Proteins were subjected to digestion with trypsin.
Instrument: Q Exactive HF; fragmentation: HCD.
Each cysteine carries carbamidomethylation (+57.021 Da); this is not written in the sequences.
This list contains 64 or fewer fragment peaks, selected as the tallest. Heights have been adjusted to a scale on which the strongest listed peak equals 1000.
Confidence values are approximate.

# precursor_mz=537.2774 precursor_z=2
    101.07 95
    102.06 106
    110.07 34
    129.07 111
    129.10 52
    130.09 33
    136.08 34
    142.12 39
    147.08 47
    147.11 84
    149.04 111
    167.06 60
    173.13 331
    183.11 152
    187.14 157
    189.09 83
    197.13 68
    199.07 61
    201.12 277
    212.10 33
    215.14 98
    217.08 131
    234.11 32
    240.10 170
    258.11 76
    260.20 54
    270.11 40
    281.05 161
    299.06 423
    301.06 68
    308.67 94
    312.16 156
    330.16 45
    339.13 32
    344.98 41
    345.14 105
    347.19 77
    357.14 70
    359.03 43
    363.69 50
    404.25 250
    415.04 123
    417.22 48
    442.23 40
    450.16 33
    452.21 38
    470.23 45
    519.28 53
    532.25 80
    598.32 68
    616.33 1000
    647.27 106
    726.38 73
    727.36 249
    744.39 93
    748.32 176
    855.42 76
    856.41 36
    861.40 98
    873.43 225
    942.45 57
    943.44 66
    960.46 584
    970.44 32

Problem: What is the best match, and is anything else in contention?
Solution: ISEQPDGSLK - almost certain

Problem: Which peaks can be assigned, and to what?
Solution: 147.11: y1, 260.20: y2, 404.25: y4, 519.28: y5, 616.33: y6, 308.67: y6 2+, 744.39: y7, 873.43: y8, 960.46: y9, 201.12: b2, 330.16: b3, 129.10: y1-H2O, 130.09: y1-NH3, 598.32: y6-H2O, 726.38: y7-H2O, 727.36: y7-NH3, 363.69: y7-H2O 2+, 855.42: y8-H2O, 942.45: y9-H2O, 943.44: y9-NH3, 183.11: b2-H2O, 312.16: b3-H2O, 173.13: a2, 189.09: internal SE-CO, 199.07: internal SE-H2O, 217.08: internal SE, 240.10: internal EQ-H2O, 258.11: internal EQ, 270.11: internal PDG, 345.14: internal SEQ, 357.14: internal PDGS, 470.23: internal PDGSL, 101.07: Imm-Q, 102.06: Imm-E

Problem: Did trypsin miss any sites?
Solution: It has none.

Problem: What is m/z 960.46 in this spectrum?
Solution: m/z 960.46: y9, the last 9 residues (SEQPDGSLK), charge 1+.

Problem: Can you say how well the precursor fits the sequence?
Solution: The calculated m/z is 537.2773, so the error is +0.2 ppm.

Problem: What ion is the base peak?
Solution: The ion at m/z 616.33 is y6, corresponding to the last 6 residues (PDGSLK), charge 1+.